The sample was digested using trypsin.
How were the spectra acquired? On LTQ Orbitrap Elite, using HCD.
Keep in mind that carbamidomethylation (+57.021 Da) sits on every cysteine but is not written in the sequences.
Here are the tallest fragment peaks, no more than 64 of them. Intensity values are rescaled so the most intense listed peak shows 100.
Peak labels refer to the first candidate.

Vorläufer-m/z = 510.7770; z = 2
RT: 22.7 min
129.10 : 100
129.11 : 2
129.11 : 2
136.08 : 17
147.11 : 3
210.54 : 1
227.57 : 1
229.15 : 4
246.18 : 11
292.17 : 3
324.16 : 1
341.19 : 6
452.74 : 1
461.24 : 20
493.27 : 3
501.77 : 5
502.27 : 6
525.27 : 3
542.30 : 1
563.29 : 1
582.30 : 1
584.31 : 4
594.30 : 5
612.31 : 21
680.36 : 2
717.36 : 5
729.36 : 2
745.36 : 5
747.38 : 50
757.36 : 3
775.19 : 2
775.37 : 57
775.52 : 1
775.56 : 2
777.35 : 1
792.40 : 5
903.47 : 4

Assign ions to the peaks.
- b7, 775.37
- a7, 747.38
- b6, 612.31
- immonium Y, 136.08
- y2, 246.18
- b3, 341.19
- precursor-NH3++, 502.27
- b6-H2O, 594.30
- precursor-H2O++, 501.77
- b8, 903.47
- y2-NH3, 229.15
- a6, 584.31
- b7-H2O, 757.36
- b5, 525.27
- int(YK), 292.17
- immonium R, 129.11
- y6, 680.36

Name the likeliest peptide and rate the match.
1) SPRPSSYKV	0.99